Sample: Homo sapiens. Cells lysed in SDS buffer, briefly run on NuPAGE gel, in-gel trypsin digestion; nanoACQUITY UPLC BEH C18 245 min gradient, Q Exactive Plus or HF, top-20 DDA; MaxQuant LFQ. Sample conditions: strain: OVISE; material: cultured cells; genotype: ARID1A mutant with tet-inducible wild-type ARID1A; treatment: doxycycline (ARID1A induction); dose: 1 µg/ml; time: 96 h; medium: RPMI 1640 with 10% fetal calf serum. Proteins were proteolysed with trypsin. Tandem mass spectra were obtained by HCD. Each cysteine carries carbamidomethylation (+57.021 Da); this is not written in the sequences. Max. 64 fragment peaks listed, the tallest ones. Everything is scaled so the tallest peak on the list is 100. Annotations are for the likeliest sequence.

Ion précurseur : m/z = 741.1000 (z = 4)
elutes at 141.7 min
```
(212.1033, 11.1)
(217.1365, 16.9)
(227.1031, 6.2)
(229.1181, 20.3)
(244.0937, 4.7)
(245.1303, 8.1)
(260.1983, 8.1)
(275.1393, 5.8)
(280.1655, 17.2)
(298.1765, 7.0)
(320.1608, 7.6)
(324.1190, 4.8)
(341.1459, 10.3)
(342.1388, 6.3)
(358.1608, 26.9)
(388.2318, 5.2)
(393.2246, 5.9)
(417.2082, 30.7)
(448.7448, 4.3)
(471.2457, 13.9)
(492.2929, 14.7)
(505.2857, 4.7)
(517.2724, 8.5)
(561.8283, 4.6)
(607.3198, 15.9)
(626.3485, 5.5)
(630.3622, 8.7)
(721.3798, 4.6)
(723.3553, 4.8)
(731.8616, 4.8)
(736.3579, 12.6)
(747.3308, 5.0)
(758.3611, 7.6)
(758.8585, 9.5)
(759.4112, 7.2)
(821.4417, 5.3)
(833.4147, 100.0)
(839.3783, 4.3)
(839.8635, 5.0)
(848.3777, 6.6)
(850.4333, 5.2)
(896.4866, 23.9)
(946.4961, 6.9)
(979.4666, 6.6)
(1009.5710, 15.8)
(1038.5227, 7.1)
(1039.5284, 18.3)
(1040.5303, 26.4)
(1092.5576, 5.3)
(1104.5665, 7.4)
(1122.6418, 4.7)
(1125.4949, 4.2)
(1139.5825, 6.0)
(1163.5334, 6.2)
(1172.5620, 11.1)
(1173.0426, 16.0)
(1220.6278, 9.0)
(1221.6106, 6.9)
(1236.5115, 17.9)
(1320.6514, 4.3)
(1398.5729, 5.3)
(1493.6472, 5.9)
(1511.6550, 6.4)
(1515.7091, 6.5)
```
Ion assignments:
393.2246: y3
492.2929: y4
607.3198: y5
736.3579: y6
833.4147: y7
946.4961: y8
1104.5665: y10
1320.6514: y12
1173.0426: y21(2+)
320.1608: b3
417.2082: b4
280.1655: int PSL-H2O
298.1765: int PSL
Ranking:
* TAFPSLPDTDDHKTDN[+0.9840]TGTLPEDVAFR (prob. 85%)
PTMs: deamidation on N16
Precursor error: +1.1 ppm
Intensity explained: 35%
From protein: Acyl-coenzyme A diphosphatase NUDT19 (NUDT19, A8MXV4)
Species: Homo sapiens
Probable co-eluting peptide: DIEIIHEELQLK [z=2] - b2 229.1181, y2 260.1983, b3 358.1608, b4 471.2457, b7 850.4333, y7 896.4866, b8 979.4666, y8 1009.5710, b9 1092.5576